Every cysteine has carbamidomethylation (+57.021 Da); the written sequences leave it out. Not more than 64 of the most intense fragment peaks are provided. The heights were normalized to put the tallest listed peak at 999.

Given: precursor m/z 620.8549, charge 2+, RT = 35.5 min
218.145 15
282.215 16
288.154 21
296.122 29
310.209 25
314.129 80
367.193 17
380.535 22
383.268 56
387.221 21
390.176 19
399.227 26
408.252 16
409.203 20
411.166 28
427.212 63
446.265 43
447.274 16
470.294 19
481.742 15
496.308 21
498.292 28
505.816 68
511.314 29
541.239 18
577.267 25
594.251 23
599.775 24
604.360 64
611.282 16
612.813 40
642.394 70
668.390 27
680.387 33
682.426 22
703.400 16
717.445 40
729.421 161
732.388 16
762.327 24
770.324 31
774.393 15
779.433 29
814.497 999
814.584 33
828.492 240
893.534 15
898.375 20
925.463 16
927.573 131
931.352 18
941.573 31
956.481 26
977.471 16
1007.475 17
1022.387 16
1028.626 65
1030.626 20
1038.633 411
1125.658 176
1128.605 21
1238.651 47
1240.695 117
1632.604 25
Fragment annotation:
y2 218.145
y6 604.360
y7 717.445
y8 814.497
y9 927.573
y10 1028.626
y11 1125.658
b3 314.129
b4 427.212
y10-H2O^2+ 505.816
b3-H2O 296.122
b4-H2O 409.203
p 1240.695
internal LSS 288.154
internal SSLV 387.221
Match: DPTLPLSSLVAK
Certainty: 90%
Theoretical neutral mass: 1239.7075 Da
Precursor mass error: -9.8 ppm
Bonds covered: 7 of 11
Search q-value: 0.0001
Protein: WLM domain-containing protein (PDIGIT_LOCUS6768, A0A9W4UD42)
Location: 64-75
Measured neutral mass: 1239.695 Da

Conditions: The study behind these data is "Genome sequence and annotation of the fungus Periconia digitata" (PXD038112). The sample was sourced from Periconia digitata. The proteins had been digested by trypsin. The measurements were made on timsTOF Pro.